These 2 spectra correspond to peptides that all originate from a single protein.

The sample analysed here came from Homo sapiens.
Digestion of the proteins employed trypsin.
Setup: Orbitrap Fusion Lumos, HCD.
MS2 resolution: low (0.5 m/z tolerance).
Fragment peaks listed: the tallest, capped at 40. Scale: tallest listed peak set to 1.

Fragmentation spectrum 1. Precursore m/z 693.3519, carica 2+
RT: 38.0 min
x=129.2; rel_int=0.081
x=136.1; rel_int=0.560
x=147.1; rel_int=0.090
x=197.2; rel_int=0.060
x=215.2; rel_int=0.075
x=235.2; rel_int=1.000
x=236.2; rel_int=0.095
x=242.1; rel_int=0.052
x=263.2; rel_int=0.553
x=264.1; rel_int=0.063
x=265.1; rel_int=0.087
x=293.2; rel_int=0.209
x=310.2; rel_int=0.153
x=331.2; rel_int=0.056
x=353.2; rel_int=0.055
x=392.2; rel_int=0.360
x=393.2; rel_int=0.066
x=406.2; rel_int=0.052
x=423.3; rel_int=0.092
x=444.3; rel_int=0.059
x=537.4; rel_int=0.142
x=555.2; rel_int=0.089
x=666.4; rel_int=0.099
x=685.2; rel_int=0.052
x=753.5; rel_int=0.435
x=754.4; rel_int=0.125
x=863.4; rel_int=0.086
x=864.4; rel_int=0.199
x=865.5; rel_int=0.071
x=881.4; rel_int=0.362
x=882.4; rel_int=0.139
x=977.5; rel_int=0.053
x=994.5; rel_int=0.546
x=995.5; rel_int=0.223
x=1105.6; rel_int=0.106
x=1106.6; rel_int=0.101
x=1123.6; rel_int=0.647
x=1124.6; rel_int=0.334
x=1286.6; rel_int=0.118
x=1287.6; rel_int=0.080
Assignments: 147.1 -> y1 +K, 310.2 -> y2 +Y, 423.3 -> y3 +L, 537.4 -> y4 +N, 666.4 -> y5 +E, 753.5 -> y6 +S, 881.4 -> y7 +Q, 994.5 -> y8 +L, 1123.6 -> y9 +E, 1286.6 -> y10 +Y, 263.2 -> b2 +VY, 392.2 -> b3 +E, 129.2 -> y1-H2O, 293.2 -> y2-NH3, 406.2 -> y3-NH3, 863.4 -> y7-H2O, 864.4 -> y7-NH3, 977.5 -> y8-NH3, 1105.6 -> y9-H2O, 235.2 -> a2, 136.1 -> imm Y, 393.2 -> b3 isotope, 754.4 -> y6 isotope, 865.5 -> y7-NH3 isotope, 882.4 -> y7 isotope, 995.5 -> y8 isotope, 1124.6 -> y9 isotope, 1287.6 -> y10 isotope
Leading candidate: VYELQSENLYK (prob. 0.99)

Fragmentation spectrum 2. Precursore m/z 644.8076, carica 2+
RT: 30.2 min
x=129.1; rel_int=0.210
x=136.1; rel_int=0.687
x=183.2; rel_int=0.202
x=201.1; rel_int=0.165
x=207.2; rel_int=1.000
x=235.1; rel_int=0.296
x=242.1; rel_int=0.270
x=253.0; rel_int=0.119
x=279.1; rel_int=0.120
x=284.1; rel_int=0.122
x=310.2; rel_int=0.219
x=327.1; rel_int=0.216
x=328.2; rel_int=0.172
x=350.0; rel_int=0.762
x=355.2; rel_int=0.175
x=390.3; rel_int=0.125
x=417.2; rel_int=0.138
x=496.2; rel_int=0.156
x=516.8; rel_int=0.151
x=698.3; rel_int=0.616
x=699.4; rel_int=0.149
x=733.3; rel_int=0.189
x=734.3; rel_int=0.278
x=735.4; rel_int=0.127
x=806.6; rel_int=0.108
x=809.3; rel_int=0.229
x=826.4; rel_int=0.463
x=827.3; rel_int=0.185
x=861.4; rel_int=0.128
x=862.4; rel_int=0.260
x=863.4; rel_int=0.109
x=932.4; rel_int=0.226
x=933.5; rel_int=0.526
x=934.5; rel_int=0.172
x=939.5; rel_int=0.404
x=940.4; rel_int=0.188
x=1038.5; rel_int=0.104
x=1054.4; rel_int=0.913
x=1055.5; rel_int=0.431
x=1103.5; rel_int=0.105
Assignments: 310.2 -> y2 +YK, 496.2 -> y4 +SV, 698.3 -> y6 +SD, 826.4 -> y7 +Q, 939.5 -> y8 +L, 1054.4 -> y9 +D, 235.1 -> b2 +AY, 350.0 -> b3 +D, 129.1 -> y1-H2O, 809.3 -> y7-NH3, 862.4 -> b8-H2O, 207.2 -> a2, 136.1 -> imm Y, 699.4 -> y6 isotope, 827.3 -> y7 isotope, 863.4 -> b8-H2O isotope, 940.4 -> y8 isotope, 1055.5 -> y9 isotope
Leading candidate: AYDLQSDSVYK (prob. 0.99)

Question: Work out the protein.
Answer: Nebulin (NEB, P20929).